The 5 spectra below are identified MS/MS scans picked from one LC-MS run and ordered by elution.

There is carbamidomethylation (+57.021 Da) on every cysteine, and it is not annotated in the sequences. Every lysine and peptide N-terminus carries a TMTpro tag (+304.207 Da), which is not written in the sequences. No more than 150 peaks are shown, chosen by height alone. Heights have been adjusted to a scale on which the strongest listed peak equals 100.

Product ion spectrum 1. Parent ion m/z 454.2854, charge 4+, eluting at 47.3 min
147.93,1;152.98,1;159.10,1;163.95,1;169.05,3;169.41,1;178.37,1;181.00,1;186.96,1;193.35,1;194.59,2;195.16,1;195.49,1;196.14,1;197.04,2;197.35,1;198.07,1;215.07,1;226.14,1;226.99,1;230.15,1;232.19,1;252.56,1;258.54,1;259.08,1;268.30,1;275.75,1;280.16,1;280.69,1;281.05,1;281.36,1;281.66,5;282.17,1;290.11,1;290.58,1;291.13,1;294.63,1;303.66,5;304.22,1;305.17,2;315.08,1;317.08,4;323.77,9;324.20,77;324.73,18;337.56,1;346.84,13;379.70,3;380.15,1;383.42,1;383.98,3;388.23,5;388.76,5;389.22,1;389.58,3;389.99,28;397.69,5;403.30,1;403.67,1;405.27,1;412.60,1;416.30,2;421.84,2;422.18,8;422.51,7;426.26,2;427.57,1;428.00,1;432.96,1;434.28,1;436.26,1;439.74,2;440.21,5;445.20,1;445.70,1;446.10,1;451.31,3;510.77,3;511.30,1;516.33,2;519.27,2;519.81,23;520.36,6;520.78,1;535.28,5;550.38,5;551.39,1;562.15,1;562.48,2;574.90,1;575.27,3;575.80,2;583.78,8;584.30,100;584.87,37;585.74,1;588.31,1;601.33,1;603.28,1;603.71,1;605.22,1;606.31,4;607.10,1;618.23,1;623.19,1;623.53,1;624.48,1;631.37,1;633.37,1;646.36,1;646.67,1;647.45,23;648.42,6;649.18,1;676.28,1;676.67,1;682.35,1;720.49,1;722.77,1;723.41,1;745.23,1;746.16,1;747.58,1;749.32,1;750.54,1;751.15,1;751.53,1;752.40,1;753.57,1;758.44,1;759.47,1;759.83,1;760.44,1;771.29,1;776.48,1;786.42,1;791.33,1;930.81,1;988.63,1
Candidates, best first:
1. TEAKEPVK	0.99
Modifications: only the fixed ones
Intensity explained: 52%
Backbone bonds with an ion: 6 of 7
Source protein: Phosphate-binding protein (KY5_3809, A0A291QBG6)
Residues: 268-275
Protein's organism: Streptomyces formicae
Order taken from the database: T1-E2
Matched peaks: 324.20 y3++; 379.70 y4-H2O++; 388.76 y4++; 451.31 y1; 510.77 b4-H2O++; 519.81 b4++; 535.28 b2; 550.38 y2; 551.39 y2 iso1; 584.30 b5++; 606.31 b3; 647.45 y3; 648.42 y3 iso1

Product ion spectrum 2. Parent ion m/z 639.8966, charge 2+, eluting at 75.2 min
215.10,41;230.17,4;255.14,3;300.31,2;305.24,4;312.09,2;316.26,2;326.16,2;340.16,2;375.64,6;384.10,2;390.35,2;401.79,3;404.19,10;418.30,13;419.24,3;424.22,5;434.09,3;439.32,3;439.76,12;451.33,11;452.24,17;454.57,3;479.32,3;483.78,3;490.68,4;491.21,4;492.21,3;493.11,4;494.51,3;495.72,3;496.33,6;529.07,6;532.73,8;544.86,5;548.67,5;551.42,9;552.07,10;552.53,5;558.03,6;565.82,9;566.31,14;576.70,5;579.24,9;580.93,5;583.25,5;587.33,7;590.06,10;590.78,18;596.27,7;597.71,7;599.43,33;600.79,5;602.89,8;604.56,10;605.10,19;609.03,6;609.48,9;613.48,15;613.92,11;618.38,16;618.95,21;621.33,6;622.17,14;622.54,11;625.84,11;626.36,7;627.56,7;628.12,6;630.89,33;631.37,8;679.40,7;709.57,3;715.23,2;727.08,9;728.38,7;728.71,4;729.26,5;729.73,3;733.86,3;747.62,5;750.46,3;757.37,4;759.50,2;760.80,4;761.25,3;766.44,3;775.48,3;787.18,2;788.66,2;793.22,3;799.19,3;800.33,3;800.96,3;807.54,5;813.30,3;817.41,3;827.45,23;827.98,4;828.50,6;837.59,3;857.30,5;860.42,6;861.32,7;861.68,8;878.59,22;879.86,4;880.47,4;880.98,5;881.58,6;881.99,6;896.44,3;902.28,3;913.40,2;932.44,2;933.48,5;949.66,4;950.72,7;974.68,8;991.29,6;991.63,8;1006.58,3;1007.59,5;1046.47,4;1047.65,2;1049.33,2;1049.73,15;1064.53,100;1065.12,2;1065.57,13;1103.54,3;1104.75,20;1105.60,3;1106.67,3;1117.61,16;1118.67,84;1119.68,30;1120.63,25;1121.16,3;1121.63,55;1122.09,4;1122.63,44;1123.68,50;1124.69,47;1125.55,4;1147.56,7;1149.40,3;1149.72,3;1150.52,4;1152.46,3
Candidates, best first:
1. FVQAGALLR	0.90
Modifications: only the fixed ones
Intensity explained: 12%
Backbone bonds with an ion: 8 of 8
Order taken from the database: none
Matched peaks: 452.24 b1; 551.42 b2; 630.89 precursor-H2O++; 679.40 b3; 728.38 y7; 750.46 b4; 807.54 b5; 827.45 y8; 878.59 b6; 974.68 b7-NH3; 991.63 b7; 1104.75 b8; 1105.60 b8 iso1

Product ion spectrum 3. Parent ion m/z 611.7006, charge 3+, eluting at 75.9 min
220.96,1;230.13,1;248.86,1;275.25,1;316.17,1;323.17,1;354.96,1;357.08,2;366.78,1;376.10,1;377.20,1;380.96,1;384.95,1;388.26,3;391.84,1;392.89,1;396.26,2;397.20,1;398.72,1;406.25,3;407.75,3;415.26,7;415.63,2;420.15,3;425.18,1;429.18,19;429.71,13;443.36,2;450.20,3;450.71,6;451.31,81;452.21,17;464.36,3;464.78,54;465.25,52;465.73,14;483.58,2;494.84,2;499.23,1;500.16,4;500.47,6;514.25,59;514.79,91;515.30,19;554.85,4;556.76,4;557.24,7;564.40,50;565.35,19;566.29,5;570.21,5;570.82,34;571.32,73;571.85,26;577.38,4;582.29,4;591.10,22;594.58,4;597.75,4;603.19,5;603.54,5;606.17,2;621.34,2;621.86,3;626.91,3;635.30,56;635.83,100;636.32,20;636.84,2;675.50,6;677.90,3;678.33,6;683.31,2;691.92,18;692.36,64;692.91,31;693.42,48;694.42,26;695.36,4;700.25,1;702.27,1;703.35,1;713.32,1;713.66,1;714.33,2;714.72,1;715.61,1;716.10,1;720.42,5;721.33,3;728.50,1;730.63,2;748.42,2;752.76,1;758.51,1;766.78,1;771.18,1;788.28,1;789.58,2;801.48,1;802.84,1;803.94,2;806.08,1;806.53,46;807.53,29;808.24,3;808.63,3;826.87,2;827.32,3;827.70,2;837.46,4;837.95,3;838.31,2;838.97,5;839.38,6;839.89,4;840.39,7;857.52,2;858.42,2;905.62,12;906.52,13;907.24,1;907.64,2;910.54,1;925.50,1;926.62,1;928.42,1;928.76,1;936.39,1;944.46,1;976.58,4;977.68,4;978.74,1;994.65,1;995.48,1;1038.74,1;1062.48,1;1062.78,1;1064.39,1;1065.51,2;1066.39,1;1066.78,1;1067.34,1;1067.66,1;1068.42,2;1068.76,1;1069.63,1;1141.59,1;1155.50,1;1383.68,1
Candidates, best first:
1. AWGTHAVLELK	0.99
Modifications: only the fixed ones
Intensity explained: 49%
Backbone bonds with an ion: 7 of 10
Source protein: Putative membrane protein (KY5_3110c, A0A291Q989)
Residues: 177-187
Protein's organism: Streptomyces formicae
Order taken from the database: A1-T4
Matched peaks: 429.18 b5++; 451.31 y1; 452.21 y1 iso1; 464.78 b6++; 514.79 b7++; 564.40 y2; 565.35 y2 iso1; 571.32 b8++; 635.83 b9++; 675.50 y3-H2O; 692.36 b10++; 720.42 b4; 806.53 y4; 807.53 y4 iso1; 857.52 b5; 858.42 b5 iso1; 905.62 y5; 976.58 y6

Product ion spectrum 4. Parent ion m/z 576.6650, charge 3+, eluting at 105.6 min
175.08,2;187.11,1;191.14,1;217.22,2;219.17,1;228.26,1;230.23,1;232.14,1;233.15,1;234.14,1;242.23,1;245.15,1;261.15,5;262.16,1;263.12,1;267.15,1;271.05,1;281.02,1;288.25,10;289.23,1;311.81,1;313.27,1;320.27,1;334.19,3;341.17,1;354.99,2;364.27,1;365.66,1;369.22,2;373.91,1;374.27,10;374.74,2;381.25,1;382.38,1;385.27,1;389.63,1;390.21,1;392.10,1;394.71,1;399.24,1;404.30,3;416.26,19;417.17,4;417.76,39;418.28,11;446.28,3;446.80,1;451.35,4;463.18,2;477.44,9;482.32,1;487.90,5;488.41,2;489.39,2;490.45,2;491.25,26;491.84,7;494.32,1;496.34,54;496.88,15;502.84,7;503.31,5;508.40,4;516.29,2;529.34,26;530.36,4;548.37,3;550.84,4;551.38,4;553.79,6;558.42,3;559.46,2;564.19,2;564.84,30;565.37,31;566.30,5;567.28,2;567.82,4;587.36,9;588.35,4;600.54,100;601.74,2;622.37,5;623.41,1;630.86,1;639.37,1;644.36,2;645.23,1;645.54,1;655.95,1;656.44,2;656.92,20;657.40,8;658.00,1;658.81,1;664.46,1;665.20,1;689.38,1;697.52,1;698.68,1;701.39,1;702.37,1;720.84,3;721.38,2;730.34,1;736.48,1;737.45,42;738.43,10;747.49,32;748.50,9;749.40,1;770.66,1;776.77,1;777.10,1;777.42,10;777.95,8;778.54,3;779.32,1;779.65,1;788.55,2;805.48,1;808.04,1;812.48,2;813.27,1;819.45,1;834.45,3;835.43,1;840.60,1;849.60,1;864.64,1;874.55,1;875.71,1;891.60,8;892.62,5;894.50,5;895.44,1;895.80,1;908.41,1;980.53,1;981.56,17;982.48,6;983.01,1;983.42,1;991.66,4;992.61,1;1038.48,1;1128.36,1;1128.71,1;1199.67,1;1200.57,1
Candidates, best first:
1. VFADPFFALQLR	0.99
Modifications: only the fixed ones
Intensity explained: 66%
Backbone bonds with an ion: 11 of 11
Source protein: Transcriptional regulator AglR, LacI family (KY5_7067, A0A291QKV8)
Residues: 82-93
Protein's organism: Streptomyces formicae
Order taken from the database: none
Matched peaks: 288.25 y2; 374.27 y6++; 404.30 b1; 416.26 y3; 417.17 y3 iso1; 417.76 b5++; 491.25 b6++; 496.34 y8++; 529.34 y4; 530.36 y4 iso1; 551.38 b2; 553.79 y9++; 564.84 b7++; 600.54 b8++ or y5; 622.37 b3; 623.41 b3 iso1; 656.92 b9++; 720.84 b10++; 737.45 b4; 738.43 b4 iso1; 747.49 y6; 748.50 y6 iso1; 777.42 b11++; 834.45 b5; 835.43 b5 iso1; 894.50 y7; 895.44 y7 iso1; 981.56 b6; 982.48 b6 iso1; 991.66 y8; 992.61 y8 iso1

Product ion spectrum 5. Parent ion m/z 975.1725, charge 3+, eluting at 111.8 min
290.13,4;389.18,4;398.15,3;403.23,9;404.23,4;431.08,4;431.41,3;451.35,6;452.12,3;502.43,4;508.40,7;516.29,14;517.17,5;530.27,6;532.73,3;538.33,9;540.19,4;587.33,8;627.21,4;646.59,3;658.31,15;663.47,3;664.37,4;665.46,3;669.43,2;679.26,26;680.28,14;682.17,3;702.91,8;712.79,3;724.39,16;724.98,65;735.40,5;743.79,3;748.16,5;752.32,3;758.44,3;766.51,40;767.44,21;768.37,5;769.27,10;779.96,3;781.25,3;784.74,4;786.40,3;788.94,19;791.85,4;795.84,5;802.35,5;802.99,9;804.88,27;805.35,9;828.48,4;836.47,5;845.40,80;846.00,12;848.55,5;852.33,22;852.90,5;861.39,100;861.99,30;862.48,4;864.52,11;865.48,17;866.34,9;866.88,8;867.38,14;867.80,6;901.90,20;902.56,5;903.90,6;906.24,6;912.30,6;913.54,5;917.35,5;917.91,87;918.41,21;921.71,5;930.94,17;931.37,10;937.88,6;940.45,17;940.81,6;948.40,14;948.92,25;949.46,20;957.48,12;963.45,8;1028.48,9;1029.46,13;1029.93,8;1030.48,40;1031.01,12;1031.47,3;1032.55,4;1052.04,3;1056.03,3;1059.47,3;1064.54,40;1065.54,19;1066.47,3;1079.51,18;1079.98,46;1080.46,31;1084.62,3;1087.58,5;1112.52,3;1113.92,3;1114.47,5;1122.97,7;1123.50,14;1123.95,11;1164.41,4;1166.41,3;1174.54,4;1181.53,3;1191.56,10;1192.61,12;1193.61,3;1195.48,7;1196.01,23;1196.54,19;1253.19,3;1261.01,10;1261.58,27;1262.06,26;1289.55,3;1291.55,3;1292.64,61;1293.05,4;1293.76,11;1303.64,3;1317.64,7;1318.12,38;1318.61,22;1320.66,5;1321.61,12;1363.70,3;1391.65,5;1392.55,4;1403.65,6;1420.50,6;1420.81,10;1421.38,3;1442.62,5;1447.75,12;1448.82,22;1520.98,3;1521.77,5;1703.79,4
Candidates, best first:
1. VM[Oxidation]IAELSPEIEAEYYVSYLLDR	0.90
Modifications: oxidation on M2
Intensity explained: 27%
Backbone bonds with an ion: 15 of 21
Source protein: Succinate--CoA ligase [ADP-forming] subunit beta (sucC, A0A291QEH8)
Residues: 88-109
Protein's organism: Streptomyces formicae
Order taken from the database: V1-I3, L6-S7, P8-I10, D21-R22
Matched peaks: 290.13 y2; 403.23 y3; 516.29 y4; 517.17 y4 iso1; 664.37 b3; 679.26 y5; 680.28 y5 iso1; 735.40 b4; 766.51 y6; 767.44 y6 iso1; 864.52 b5; 865.48 y7; 866.34 y7 iso1; 867.38 b13++; 930.94 y15++; 948.92 b14++; 949.46 a6; 1028.48 y8; 1031.01 y17++; 1064.54 b7; 1065.54 b7 iso1; 1079.98 b16++; 1123.50 b17++; 1191.56 y9; 1261.58 b19++; 1318.12 b20++; 1320.66 y10; 1391.65 y11; 1392.55 y11 iso1; 1403.65 b10

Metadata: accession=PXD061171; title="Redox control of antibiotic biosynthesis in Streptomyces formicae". This one is from Streptomyces formicae. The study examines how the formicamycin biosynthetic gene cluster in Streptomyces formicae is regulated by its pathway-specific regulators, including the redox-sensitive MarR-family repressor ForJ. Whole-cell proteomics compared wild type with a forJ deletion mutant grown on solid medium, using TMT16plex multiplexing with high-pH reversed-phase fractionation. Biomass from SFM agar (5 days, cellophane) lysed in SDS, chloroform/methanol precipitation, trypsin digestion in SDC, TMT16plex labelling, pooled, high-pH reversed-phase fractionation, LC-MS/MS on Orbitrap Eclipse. Sample conditions: material: whole-cell biomass; medium: SFM agar; time: 5 days growth. The sample was digested using trypsin. Instrument: Orbitrap Eclipse (fragmentation by CID). Fragment masses are of low resolution, good to about 0.5 m/z.